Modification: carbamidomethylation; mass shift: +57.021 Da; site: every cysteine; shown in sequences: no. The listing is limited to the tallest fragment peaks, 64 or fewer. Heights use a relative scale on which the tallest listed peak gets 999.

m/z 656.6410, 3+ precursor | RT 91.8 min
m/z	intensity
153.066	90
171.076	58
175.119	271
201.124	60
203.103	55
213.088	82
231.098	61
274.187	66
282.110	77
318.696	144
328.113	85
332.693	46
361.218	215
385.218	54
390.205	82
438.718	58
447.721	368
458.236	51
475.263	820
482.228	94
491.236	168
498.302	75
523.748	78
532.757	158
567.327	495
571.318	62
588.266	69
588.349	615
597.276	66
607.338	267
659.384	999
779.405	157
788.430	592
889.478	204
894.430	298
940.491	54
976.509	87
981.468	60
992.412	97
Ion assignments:
ion	m/z
y1 +R	175.119
y2 +V	274.187
y3 +S	361.218
y4 +N	475.263
y5 +L	588.349
y6 +A	659.384
y7 +E	788.430
y8 +T	889.478
y9 +S	976.509
b3 +LRD	385.218
b4 +L	498.302
b8	992.412
y4-NH3	458.236
y5-NH3	571.318
b5-H3PO4	567.327
b6-H3PO4²⁺	332.693
b7-H3PO4	779.405
b7-H3PO4²⁺	390.205
b8-H3PO4	894.430
b8-H3PO4²⁺	447.721
b9-H3PO4	981.468
b9-H3PO4²⁺	491.236
internal TE-CO	203.103
internal PD	213.088
internal TE	231.098
internal PDD	328.113
Candidates, best first:
  LRDLS[Phospho]PDDSTEALNSVR (99%)
Formula: C77H131N24O34P
Monoisotopic mass: 1966.8997 Da
Share of listed intensity explained: 83%
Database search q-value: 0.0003
Observed mass: 1966.901 Da
Residues the ladder does not order: L1-D3, S5-D8

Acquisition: Sampled organism(s): Caenorhabditis elegans. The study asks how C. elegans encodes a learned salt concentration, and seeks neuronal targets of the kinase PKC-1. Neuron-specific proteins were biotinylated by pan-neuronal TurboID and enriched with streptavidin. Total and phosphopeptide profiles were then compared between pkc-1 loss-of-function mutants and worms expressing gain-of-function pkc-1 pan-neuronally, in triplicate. The sample: material: whole animals, neuronal proteins labelled by TurboID; genotype: pan-neuronal pkc-1(A160E) gain of function; pan-neuronal TurboID; time: young adult; extract: streptavidin-enriched proteins, phosphopeptides. Protease used: trypsin. Tandem mass spectra were obtained on Q Exactive HF by means of HCD fragmentation.